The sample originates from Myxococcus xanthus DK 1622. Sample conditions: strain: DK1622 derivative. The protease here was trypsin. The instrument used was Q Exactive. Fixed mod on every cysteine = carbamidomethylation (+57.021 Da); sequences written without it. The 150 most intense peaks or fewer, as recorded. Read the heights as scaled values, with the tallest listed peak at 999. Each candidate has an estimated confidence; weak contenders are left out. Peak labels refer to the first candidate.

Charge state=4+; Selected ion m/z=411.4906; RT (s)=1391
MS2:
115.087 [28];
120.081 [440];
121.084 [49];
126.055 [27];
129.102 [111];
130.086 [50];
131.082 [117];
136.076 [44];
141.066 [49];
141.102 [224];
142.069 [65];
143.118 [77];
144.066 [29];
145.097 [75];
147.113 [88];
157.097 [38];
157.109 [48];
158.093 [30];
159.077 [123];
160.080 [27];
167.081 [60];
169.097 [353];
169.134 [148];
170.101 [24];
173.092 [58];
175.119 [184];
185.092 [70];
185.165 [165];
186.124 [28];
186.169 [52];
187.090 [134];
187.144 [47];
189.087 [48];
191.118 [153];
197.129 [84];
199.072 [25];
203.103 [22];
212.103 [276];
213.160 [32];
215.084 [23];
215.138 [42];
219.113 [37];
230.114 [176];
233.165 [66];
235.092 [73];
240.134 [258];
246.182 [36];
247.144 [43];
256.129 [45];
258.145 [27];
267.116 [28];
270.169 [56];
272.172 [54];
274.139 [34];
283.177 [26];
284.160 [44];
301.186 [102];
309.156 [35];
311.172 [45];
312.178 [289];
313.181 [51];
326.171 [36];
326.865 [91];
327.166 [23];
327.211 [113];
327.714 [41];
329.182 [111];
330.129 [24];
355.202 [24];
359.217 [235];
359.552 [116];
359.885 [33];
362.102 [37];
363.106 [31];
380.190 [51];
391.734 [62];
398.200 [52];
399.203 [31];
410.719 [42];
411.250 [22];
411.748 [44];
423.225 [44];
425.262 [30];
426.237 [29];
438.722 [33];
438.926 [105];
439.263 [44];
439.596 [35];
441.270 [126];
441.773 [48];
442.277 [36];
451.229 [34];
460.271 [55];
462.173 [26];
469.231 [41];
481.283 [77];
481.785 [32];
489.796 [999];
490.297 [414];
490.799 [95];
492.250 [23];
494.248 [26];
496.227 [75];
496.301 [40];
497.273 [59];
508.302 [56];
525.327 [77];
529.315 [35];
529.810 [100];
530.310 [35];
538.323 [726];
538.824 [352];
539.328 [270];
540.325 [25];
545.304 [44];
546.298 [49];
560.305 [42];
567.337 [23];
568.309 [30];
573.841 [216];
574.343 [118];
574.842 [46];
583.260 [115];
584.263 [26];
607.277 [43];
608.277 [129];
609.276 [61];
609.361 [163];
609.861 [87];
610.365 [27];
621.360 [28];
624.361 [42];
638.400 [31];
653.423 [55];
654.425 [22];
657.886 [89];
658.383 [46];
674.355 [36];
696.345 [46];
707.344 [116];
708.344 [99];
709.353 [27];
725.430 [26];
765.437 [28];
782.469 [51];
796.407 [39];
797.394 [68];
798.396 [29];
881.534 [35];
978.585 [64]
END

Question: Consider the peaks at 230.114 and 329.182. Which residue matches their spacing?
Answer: With a residue mass of 99.068, valine (V) matches the gap of 99.068.

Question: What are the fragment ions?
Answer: 489.796 y(8)²⁺, 538.323 y(9)²⁺, 490.297 y(8)²⁺ isotope, 169.097 internal PA, 538.824 y(9)²⁺ isotope, 212.103 b(3)-H2O, 240.134 internal PAA, 359.217 y(9)³⁺, 141.102 internal PA-CO, 573.841 y(10)²⁺, 175.119 y(1), 230.114 b(3), 609.361 y(11)²⁺, 169.134 internal VP-CO, 441.270 y(7)²⁺, 159.077 b(2), 574.343 y(10)²⁺ isotope, 131.082 a(2), 359.552 y(9)³⁺ isotope, 327.211 y(5)²⁺, 329.182 b(4), 438.926 y(12)³⁺, 301.186 a(4), 529.810 y(9)-NH3²⁺, 490.799 y(8)²⁺ 2nd isotope, 326.865 y(8)³⁺, 657.886 y(12)²⁺, 609.861 y(11)²⁺ isotope, 197.129 internal VP, 481.283 y(8)-NH3²⁺, 525.327 y(4), 978.585 y(8), 391.734 y(6)²⁺, 497.273 b(6), 508.302 y(4)-NH3, 653.423 y(5), 272.172 y(2), 782.469 y(6), 141.066 b(2)-H2O, 157.109 y(1)-H2O, 441.773 y(7)²⁺ isotope, 658.383 y(12)²⁺ isotope, 574.842 y(10)²⁺ 2nd isotope, 311.172 b(4)-H2O, 439.263 y(12)³⁺ isotope, 423.225 internal PPVE, 327.714 y(5)²⁺ isotope, 326.171 internal PVE, 529.315 y(9)-H2O²⁺, 439.596 y(12)³⁺ 2nd isotope, 530.310 y(9)-NH3²⁺ isotope, 881.534 y(7), 359.885 y(9)³⁺ 2nd isotope, 481.785 y(8)-NH3²⁺ isotope, 158.093 y(1)-NH3, 568.309 b(7), 426.237 b(5), 765.437 y(6)-NH3, 258.145 internal EK, 610.365 y(11)²⁺ 2nd isotope, 160.080 b(2) isotope, 170.101 internal PA isotope, 654.425 y(5) isotope

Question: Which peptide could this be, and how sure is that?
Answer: {"ASAVPAAPPVEKPRPR": "almost certain"}
Likely co-fragmented peptide: SPVPPAVR, charge 2, m/z 411.75; its peaks: 185.092 b(2), 284.160 b(3), 442.277 y(4), 539.328 y(5), 638.400 y(6)